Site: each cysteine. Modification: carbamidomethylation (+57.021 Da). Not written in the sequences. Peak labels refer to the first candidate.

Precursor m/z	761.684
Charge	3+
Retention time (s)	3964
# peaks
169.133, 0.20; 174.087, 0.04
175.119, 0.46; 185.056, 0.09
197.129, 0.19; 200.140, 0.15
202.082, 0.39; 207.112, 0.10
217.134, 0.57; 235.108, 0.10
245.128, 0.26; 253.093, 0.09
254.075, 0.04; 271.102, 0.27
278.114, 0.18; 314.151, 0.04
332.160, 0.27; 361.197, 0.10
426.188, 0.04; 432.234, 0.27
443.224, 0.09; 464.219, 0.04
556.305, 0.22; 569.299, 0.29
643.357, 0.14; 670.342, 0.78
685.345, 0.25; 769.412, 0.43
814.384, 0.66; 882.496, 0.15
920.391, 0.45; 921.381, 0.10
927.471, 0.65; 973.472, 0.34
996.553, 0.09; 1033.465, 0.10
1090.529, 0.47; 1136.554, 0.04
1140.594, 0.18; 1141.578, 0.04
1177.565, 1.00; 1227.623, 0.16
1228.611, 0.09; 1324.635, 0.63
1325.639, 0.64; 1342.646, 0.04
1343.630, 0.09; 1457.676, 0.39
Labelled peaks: 175.119: y(1); 361.197: y(2); 432.234: y(3); 569.299: y(4); 670.342: y(5); 769.412: y(6); 882.496: y(7); 1140.594: y(10); 1227.623: y(11); 1342.646: y(12); 1457.676: y(13); 202.082: b(2); 1324.635: y(12)-H2O; 1325.639: y(12)-NH3; 185.056: b(2)-NH3; 271.102: b(3)-H2O; 174.087: a(2); 207.112: internal SF-CO; 235.108: internal SF; 278.114: internal YN
Proposed sequence: NSSFYNIDDSGSNLVTHAWR [0.99]
Modified residues: none
Molecular formula: C99H143N29O34
Explained intensity: 46%
Bonds covered: 12 of 19
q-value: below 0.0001
Measured neutral mass: 2282.030 Da
Apparently also in the isolation window: VPFSYLEEIHMR (2+, m/z 760.88): 197.129: b(2); 556.305: y(4); 685.345: y(5); 814.384: y(6); 927.471: y(7); 1090.529: y(8); 1177.565: y(9)

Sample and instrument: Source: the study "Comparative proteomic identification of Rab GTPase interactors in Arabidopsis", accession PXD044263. Species of origin: Arabidopsis thaliana. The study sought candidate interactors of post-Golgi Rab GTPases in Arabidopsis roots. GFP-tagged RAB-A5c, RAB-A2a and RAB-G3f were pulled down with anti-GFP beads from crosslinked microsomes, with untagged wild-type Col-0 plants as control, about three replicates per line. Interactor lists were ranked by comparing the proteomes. Proteolytic enzyme: trypsin. The spectra were recorded on Q Exactive.